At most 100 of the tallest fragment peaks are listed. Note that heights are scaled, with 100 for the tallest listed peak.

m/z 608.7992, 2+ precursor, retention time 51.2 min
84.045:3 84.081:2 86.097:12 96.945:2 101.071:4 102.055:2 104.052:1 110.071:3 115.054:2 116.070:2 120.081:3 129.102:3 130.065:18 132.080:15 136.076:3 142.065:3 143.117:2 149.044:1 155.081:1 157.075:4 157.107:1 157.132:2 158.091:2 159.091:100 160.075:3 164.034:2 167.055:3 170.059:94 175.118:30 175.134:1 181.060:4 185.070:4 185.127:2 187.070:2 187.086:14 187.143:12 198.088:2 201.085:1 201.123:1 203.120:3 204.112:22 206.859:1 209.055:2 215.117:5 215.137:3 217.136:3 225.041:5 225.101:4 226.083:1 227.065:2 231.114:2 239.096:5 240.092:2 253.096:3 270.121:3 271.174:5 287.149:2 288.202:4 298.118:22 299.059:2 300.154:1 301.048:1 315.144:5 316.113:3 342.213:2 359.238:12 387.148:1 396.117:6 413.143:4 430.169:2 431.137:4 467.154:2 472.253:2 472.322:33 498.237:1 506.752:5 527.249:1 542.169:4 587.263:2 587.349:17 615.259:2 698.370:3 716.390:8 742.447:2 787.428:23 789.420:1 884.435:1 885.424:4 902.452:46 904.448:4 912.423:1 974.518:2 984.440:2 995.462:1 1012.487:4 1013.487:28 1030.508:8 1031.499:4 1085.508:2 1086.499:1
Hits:
1) WQDAEDIAIR, probability 0.99
Modifications: none
Formula: C53H81N15O18
Theoretical neutral mass: 1215.5884 Da
Bond coverage: 9 of 9
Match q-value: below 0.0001
Species: Nitrospira moscoviensis
Order not fixed by the main ion series: none
Peak assignments:
159.091 → imm W
902.452 → y(8)
472.322 → y(4)
175.118 → y(1)
1013.487 → y(9)-NH3
787.428 → y(7)
298.118 → b(2)-NH3
587.349 → y(5)
86.097 → imm L/I
359.238 → y(3)
1030.508 → y(9)
716.390 → y(6)
506.752 → y(9)-H2O 2+
315.144 → b(2)
271.174 → y(2)-NH3
101.071 → imm Q
413.143 → b(3)-NH3
288.202 → y(2)
431.137 → DAED internal
885.424 → y(8)-NH3
316.113 → DAE internal
84.045 → imm E-H2O
185.127 → IA internal
187.070 → DA internal
102.055 → imm E
287.149 → a(2)
430.169 → b(3)
342.213 → y(3)-NH3
158.091 → y(1)-NH3
157.132 → IA-CO internal
300.154 → DIA internal
884.435 → y(8)-H2O
201.085 → AE internal
157.107 → y(1)-H2O

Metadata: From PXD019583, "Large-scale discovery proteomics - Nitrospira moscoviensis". Organism: Nitrospira moscoviensis. Proteins were cut into peptides with trypsin. Tandem mass spectra were obtained on Q Exactive.